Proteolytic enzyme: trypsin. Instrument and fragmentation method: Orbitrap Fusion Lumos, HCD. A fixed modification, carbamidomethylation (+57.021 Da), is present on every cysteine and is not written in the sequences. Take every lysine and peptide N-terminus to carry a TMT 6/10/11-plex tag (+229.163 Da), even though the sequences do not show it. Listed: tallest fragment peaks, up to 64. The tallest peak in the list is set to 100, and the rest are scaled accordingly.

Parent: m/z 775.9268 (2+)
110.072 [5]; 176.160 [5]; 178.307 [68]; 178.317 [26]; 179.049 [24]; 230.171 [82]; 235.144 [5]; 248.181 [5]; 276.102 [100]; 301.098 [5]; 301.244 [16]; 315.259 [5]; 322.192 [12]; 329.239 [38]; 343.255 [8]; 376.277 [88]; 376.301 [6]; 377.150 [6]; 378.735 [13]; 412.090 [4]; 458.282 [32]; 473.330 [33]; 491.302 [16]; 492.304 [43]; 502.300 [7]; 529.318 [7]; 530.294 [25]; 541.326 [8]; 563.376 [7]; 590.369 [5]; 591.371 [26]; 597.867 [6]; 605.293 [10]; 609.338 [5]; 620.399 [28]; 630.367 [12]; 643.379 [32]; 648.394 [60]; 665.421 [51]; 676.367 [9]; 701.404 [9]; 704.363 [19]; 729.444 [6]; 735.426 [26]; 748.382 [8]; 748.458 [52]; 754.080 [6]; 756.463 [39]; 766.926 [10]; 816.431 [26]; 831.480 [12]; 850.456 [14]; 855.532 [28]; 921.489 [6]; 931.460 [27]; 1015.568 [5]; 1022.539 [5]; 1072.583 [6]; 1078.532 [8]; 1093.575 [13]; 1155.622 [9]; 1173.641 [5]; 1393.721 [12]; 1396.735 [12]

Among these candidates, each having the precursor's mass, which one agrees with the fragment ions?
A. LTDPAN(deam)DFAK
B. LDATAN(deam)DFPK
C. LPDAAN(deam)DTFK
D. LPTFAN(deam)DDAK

Pick B, LDATAN(deam)DFPK. Count of matched b and y ions: 2 for A, 16 for B, 2 for C and 2 for D.

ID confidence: secure, 99%
Peak assignments: 376.277 (y(1)), 473.330 (y(2)), 620.399 (y(3)), 735.426 (y(4)), 850.456 (y(5)), 921.489 (y(6)), 1022.539 (y(7)), 1093.575 (y(8)), 343.255 (b(1)), 458.282 (b(2)), 529.318 (b(3)), 630.367 (b(4)), 701.404 (b(5)), 816.431 (b(6)), 931.460 (b(7)), 1078.532 (b(8)), 315.259 (a(1)), 766.926 (parent-H2O 2+), 230.171 (intact tag)